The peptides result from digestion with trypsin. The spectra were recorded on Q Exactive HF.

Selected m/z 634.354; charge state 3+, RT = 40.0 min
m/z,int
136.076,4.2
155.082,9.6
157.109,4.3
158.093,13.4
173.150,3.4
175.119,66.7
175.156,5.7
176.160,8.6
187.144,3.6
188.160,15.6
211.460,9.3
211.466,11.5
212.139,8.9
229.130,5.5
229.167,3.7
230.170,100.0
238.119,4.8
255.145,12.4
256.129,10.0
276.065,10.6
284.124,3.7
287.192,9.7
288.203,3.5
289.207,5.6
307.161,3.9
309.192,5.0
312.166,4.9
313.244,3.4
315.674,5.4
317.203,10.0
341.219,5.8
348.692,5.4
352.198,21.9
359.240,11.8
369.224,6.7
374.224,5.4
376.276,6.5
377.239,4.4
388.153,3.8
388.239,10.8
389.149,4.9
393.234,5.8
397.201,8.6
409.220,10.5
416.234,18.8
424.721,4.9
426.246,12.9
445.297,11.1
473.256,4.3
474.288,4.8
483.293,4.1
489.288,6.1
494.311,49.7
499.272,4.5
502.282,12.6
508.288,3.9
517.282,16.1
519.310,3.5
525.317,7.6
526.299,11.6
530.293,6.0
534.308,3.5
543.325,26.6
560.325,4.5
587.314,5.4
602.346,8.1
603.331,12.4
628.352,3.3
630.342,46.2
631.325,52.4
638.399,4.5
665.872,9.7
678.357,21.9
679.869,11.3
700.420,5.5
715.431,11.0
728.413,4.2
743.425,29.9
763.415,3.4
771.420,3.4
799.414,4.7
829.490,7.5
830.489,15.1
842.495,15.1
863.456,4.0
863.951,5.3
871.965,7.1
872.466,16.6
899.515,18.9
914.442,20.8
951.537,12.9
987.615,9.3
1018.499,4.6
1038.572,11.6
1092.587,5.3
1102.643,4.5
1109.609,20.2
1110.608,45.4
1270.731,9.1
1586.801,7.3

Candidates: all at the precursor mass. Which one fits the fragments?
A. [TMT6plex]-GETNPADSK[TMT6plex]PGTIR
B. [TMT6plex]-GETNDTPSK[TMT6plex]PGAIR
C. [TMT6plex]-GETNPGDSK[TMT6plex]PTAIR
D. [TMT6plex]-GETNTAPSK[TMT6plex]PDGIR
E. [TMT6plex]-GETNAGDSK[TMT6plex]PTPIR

Choose A, [TMT6plex]-GETNPADSK[TMT6plex]PGTIR.

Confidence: near certain
What each peak is: 157.109 y1-H2O | 158.093 y1-NH3 | 175.119 y1 | 230.170 cleaved tag | 238.119 PGT-H2O internal | 256.129 PGT internal | 284.124 PAD internal | 287.192 b1 | 288.203 y2 | 388.239 a2 | 416.234 b2 | 489.288 a3 | 494.311 y7²⁺ | 499.272 b3-H2O | 517.282 b3 | 525.317 y5-H2O | 526.299 y5-NH3 | 543.325 y5 | 560.325 DSK[TMT6plex] internal | 603.331 a4 | 628.352 prec-H2O³⁺ | 631.325 b4 | 679.869 b9²⁺ | 728.413 PADSK[TMT6plex] internal | 771.420 a6 | 799.414 b6 | 914.442 b7 | 987.615 y7 | 1102.643 y8 | 1270.731 y10